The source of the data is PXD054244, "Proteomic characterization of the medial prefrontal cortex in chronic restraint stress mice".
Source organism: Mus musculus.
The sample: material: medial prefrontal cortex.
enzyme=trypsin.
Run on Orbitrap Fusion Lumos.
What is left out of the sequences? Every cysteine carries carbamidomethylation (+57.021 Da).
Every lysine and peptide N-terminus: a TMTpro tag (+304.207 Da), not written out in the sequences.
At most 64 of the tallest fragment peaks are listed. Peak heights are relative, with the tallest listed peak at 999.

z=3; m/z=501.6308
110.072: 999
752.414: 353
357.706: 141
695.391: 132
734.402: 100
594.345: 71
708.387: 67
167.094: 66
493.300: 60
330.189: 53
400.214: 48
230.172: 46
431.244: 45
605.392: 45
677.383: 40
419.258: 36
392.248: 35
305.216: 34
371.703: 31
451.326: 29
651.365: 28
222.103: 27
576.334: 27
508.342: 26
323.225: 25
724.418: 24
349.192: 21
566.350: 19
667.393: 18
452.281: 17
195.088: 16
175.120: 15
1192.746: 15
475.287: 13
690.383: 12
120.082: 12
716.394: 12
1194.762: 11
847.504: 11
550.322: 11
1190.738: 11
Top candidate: NWHGVPGK
Match confidence: 0.99
Not ruled out: none found
Modifications: only the fixed ones
Elemental formula: C57[13C]14H109N15[15N]4O16
Precursor error: +3.7 ppm
Explained intensity: 47%
Backbone bonds with an ion: 6 of 7
Peaks accounted for:
mz,ion
451.326,y1+
508.342,y2+
605.392,y3+
419.258,b1+
371.703,b3++
400.214,b4++
167.094,internal HG-CO
195.088,internal HG
110.072,imm H
305.216,intact tag